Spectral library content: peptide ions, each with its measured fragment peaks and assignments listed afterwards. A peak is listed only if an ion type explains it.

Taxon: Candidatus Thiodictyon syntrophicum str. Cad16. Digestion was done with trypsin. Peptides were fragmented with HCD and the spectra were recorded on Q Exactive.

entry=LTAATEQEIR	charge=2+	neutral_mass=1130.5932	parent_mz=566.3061
Mass RA label
145.098 45 int(TA-CO)
155.082 47 int(TA-H2O)
173.092 77 int(TA)
175.119 95 y1
187.144 343 a2
197.129 431 b2-H2O
215.139 276 b2
268.166 344 b3-H2O
288.203 220 y2
414.715 63 y7-H2O(2+)
417.246 59 y3
450.235 48 y8-H2O(2+)
545.306 254 y4
674.349 242 y5
775.396 494 y6
846.431 488 y7
917.472 999 y8
1018.520 234 y9
//
Posterior probability: 0.99

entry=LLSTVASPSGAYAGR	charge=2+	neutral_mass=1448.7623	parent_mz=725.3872
Mass RA label
199.180 284 a2
227.175 236 b2
270.145 173 int(STV-H2O)
288.155 53 int(STV)
296.197 46 b3-H2O
303.178 50 y3
359.192 41 int(STVA)
389.695 45 y8(2+)
397.245 70 b4-H2O
401.238 46 int(LSTV)
594.299 56 y6
681.333 39 y7
778.383 657 y8
865.414 541 y9
936.453 999 y10
1035.522 235 y11
1136.569 68 y12
1223.599 251 y13
//
Posterior probability: 0.99

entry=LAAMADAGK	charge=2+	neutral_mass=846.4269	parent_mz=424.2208
Mass RA label
129.103 145 y1-H2O
147.113 70 y1
157.134 766 a2
175.091 140 int(AM-CO)
185.129 627 b2
203.086 44 int(AM)
204.135 276 y2
256.166 53 b3
274.123 60 int(AAM)
275.172 489 y3
315.130 41 int(ADAG)
318.113 58 int(MAD)
390.199 211 y4
461.236 443 y5
592.277 279 y6
663.315 999 y7
734.354 560 y8
//
Posterior probability: 0.99